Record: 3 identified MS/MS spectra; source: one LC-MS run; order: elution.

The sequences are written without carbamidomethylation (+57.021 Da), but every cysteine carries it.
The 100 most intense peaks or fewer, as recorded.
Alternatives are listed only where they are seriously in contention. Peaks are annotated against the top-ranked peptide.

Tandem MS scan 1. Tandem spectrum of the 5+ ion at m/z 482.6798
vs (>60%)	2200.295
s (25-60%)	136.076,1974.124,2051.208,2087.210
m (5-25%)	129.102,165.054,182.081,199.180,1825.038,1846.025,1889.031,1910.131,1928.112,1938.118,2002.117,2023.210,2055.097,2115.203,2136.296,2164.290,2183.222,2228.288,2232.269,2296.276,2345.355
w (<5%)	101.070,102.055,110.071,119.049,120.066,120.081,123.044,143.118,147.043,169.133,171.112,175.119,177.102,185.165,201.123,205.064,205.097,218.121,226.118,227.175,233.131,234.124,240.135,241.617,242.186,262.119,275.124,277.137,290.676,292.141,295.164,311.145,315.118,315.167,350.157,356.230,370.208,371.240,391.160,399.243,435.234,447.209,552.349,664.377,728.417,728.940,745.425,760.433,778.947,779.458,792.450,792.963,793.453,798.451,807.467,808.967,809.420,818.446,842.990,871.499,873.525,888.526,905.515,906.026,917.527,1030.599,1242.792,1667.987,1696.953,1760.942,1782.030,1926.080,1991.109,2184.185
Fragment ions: 182.08 [y1] | 295.16 [y2] | 2055.10 [y17] | 2296.28 [y19] | 227.18 [b2] | 745.43 [b6] | 873.53 [b7] | 1242.79 [b10] | 2115.20 [b18] | 2228.29 [b19] | 1991.11 [y17-CH4SO] | 2232.27 [y19-CH4SO] | 169.13 [b3-H2O^2] | 2051.21 [b18-CH4SO] | 2164.29 [b19-CH4SO] | 199.18 [a2] | 2087.21 [a18] | 2200.30 [a19] | 356.23 [int(LKN)] | 391.16 [int(NFE)] | 102.06 [imm. E] | 120.08 [imm. F] | 136.08 [imm. Y]
Candidate peptides: {"ILKNFEKLKKPRGETKGM[Oxidation]IY": "85%", "anything else": "15%"}
Observed mass: 2408.363 Da

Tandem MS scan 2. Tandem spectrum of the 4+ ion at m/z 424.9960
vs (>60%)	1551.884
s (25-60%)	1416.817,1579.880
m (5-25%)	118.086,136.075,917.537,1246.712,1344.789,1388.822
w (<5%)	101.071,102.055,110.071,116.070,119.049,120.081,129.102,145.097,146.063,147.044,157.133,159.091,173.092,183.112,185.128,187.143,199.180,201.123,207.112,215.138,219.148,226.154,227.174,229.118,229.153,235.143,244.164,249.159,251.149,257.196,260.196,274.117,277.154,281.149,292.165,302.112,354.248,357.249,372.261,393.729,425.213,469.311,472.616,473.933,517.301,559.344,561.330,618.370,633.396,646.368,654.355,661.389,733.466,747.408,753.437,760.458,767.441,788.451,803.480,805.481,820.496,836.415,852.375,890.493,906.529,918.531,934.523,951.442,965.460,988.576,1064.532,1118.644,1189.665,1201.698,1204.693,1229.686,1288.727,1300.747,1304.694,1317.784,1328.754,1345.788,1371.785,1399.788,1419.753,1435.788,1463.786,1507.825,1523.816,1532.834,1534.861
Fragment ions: 118.09 [y1] | 281.15 [y2] | 559.34 [b4] | 805.48 [b6] | 934.52 [b7] | 517.30 [b8^2] | 1246.71 [b10] | 1416.82 [b12] | 1579.88 [b13] | 788.45 [b6-NH3] | 1229.69 [b10-NH3] | 1328.75 [b11-NH3] | 1399.79 [b12-NH3] | 219.15 [a2] | 906.53 [a7] | 1388.82 [a12] | 1551.88 [a13] | 102.06 [imm. E] | 120.08 [imm. F] | 136.08 [imm. Y]
Candidate peptides: {"VFRRFVEVGRVAYV": "90%"}
Observed mass: 1695.955 Da

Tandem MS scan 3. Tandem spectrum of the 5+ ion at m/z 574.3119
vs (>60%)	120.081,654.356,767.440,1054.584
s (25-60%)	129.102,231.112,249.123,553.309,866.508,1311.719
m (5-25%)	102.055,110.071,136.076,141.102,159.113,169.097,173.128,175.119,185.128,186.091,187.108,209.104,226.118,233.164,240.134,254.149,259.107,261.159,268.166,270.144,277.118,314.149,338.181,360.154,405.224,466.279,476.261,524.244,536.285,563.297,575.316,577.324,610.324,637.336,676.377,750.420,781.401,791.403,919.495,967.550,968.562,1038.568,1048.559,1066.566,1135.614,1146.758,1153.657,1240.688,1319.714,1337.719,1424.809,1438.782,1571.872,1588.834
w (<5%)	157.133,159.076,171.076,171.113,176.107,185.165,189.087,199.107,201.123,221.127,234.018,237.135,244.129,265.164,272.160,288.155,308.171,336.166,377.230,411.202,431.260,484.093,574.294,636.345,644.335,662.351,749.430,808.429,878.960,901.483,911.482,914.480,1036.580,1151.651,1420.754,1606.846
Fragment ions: 189.09 [b2] | 265.16 [b5^2] | 919.50 [b8] | 1066.57 [b9] | 654.36 [b11^2] | 1420.75 [b12] | 767.44 [b13^2] | 1038.57 [b17^2] | 102.06 [y1-H2O] | 159.08 [y2-H2O] | 171.08 [b2-H2O] | 901.48 [b8-H2O] | 1048.56 [b9-H2O] | 1337.72 [b22-NH3^2] | 120.08 [imm. F]
Candidate peptides: {"TSALRSM[Oxidation]RFLQILRMVRMDRRGGT": "85%", "anything else": "15%"}
Observed mass: 2866.523 Da

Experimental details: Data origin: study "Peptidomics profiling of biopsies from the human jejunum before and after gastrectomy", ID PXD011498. Derived from Homo sapiens. The sample: material: jejunum biopsy tissue; extract: peptides, guanidine HCl homogenate, acetonitrile precipitation, HLB solid phase extraction, reduced and alkylated. The spectra come from peptides that were not subjected to protease digestion. Instrument | Q Exactive.